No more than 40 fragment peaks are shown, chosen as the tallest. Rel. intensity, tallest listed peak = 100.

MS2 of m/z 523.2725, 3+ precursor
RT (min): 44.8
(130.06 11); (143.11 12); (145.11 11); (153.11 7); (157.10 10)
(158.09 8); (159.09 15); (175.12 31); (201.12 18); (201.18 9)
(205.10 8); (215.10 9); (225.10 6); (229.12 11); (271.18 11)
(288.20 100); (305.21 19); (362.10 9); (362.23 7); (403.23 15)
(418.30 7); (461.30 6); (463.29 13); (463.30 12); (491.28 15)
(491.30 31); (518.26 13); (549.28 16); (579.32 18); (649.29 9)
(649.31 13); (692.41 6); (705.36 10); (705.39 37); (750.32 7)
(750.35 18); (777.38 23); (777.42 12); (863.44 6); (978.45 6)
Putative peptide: [iTRAQ8plex]-WVDLTMDDIR (almost certain, 99%)
Formula: C62[13C]7H110N17[15N]O21S; Theoretical neutral mass: 1566.8019 Da; Precursor error: -4.0 ppm; Explained intensity: 58%; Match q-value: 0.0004; Protein's organism: Felis catus; Measured neutral mass: 1566.796 Da; Residues whose order the peaks leave open: none
Peak labels: y2 288.20, b3 705.39, y1 175.12, b1 491.30, intact tag 305.21, y6 750.35, y3 403.23, imm W 159.09, y4 518.26, y5 649.31, a1 463.30, y2-NH3 271.18, int(VD) 215.10, int(MDD) 362.10, y1-NH3 158.09, y7 863.44, y8 978.45

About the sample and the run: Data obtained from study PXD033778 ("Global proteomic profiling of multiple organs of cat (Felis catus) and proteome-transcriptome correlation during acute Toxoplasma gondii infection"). Taxon: Felis catus. Sample conditions: time: 7 days post-infection. Peptides were produced with trypsin as the protease. Data acquired on TripleTOF 5600.